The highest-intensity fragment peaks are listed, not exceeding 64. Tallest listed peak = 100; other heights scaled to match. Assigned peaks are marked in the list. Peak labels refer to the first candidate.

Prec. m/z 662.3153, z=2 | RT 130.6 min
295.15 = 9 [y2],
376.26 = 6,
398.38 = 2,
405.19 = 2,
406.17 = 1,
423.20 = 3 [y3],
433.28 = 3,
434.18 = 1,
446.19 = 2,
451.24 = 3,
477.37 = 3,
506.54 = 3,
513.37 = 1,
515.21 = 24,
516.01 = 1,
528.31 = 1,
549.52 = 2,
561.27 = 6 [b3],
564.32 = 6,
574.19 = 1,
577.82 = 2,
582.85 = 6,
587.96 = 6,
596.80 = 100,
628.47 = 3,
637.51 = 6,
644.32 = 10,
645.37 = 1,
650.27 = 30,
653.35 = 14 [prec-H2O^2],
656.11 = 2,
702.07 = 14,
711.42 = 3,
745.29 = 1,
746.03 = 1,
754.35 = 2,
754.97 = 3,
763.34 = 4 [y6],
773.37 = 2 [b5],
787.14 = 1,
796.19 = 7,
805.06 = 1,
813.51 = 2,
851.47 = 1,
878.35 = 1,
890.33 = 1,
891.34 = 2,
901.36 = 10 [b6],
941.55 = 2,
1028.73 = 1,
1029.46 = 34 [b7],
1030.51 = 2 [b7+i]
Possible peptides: {"[TMT6plex]-SEDPDQQYL": "99%"}
PTMs: a TMT 6/10/11-plex tag on the N-terminus
Chemical formula: C54[13C]4H87N12[15N]O22
Bond coverage: 4 of 8
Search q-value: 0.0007
From protein: Vacuolar protein sorting-associated protein 35 (Vps35, A0A8I6AI89)
Precursor neutral mass: 1322.616 Da
Termini: one end was not made by the enzyme

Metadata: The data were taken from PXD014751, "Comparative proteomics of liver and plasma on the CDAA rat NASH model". This one is from Rattus norvegicus. Recorded for this sample: strain: Han Wistar (RjHan:WI); time: 12 weeks on diet; diet: CDAA and CSAA animals mixed in one TMT plex. Digestion enzyme: trypsin. The spectra come from Orbitrap Fusion Lumos, and fragmentation was by CID. Fragments were measured at unit resolution, so match them within 0.5 m/z.